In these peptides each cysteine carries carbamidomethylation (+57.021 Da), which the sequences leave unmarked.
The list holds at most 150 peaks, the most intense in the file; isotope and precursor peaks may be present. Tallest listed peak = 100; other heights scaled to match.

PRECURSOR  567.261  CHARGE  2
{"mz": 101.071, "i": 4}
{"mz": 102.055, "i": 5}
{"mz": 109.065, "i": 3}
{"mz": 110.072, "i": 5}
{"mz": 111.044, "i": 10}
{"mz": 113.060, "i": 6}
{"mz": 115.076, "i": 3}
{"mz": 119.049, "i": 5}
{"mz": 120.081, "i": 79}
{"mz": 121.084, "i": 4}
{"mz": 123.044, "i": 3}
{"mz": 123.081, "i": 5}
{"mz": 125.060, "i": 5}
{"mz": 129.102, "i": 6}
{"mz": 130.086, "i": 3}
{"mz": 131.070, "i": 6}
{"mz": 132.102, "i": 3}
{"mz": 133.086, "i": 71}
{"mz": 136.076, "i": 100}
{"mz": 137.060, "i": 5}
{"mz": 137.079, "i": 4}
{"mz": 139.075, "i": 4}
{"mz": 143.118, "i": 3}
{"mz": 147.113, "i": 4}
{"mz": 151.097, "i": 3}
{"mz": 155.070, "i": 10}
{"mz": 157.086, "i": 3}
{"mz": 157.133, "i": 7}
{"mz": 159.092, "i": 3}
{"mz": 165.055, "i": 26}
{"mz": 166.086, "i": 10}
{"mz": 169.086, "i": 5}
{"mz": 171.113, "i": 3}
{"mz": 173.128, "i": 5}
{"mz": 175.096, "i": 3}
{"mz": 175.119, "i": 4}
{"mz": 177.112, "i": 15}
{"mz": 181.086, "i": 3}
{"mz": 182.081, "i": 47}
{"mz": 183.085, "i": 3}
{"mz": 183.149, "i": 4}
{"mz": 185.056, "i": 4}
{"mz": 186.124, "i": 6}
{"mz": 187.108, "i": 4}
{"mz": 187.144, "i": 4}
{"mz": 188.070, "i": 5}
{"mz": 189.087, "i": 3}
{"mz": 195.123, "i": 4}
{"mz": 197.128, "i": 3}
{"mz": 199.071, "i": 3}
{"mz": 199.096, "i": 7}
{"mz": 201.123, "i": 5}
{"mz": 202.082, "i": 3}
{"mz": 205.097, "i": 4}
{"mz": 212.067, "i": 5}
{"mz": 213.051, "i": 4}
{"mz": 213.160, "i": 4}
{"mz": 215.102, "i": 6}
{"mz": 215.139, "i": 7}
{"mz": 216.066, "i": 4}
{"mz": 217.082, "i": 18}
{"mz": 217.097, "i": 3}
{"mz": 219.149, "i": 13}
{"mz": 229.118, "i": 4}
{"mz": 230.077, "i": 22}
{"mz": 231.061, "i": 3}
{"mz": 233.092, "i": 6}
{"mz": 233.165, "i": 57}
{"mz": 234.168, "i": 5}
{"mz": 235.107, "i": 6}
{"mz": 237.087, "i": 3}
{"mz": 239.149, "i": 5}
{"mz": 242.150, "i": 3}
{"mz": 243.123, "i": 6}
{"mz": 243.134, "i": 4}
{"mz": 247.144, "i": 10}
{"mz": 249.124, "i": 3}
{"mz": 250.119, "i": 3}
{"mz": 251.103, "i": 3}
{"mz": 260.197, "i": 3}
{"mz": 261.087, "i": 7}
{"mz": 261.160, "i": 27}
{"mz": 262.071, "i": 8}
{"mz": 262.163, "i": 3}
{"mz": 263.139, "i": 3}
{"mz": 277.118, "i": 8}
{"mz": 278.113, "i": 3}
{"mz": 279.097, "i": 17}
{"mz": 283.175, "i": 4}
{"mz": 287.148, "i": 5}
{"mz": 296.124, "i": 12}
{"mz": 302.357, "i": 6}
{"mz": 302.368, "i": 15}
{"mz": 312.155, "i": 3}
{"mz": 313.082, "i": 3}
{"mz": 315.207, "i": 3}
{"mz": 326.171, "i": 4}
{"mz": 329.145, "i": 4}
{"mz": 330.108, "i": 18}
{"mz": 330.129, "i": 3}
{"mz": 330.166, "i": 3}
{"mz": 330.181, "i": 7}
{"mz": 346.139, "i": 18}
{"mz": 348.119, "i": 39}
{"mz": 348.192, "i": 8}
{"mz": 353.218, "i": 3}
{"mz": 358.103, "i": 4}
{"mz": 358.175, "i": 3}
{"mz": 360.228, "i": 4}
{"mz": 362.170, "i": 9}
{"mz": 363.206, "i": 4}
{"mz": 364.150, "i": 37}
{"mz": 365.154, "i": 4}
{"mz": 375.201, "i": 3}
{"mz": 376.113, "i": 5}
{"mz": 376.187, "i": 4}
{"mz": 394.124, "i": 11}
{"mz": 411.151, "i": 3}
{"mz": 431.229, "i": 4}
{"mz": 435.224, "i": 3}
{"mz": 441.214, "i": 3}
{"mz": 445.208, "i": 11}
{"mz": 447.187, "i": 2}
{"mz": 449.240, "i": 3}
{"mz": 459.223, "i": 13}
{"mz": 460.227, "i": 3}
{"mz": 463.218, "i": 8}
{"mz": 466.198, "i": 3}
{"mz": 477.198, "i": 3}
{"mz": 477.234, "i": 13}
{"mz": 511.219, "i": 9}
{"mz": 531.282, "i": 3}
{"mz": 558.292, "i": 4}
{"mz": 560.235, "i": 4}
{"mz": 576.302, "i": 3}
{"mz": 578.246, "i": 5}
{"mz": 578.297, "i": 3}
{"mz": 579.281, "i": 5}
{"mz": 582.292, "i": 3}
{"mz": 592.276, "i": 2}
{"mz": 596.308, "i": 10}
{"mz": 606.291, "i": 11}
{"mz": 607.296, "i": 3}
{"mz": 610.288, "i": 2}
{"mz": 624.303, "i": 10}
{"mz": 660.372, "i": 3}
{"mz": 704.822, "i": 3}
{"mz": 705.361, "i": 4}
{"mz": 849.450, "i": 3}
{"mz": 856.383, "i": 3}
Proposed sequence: LFSEFVDNY
How sure: firm, 99%
Other contenders: none
Modifications: none; Molecular formula: C54H72N10O17; Calculated mass: 1132.5077 Da; Explained intensity: 45%; Bonds covered: 7 of 8; Neutral mass: 1132.507 Da; Cleavage: one end was not made by the enzyme
Peak labels: y1 +Y = 182.081; y2 +N = 296.124; y3 +D = 411.151; b2 +LF = 261.160; b3 +S = 348.192; b4 +E = 477.234; b5 +F = 624.303; y2-H2O = 278.113; y2-NH3 = 279.097; y3-NH3 = 394.124; b3-H2O = 330.181; b4-H2O = 459.223; b5-H2O = 606.291; b6-H2O = 705.361; a2 = 233.165; a4 = 449.240; a5 = 596.308; internal VDN = 329.145; internal FSE-H2O = 346.139; internal EFV-H2O = 358.175; internal FVD = 362.170; internal FSE = 364.150; internal EFV = 376.187; internal SEFV = 463.218; internal FSEF = 511.219; immonium E = 102.055; immonium F = 120.081; immonium Y = 136.076; immonium F M+1 = 121.084; immonium Y M+1 = 137.079; y1 M+1 = 183.085; a2 M+1 = 234.168; b2 M+1 = 262.163; internal FSE M+1 = 365.154; b4-H2O M+1 = 460.227; b5-H2O M+1 = 607.296

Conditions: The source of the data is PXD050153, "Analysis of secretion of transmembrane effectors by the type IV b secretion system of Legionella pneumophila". Species of origin: Legionella pneumophila. Enzymatic digestion was performed using trypsin. The instrument was Q Exactive, and the fragmentation method was HCD.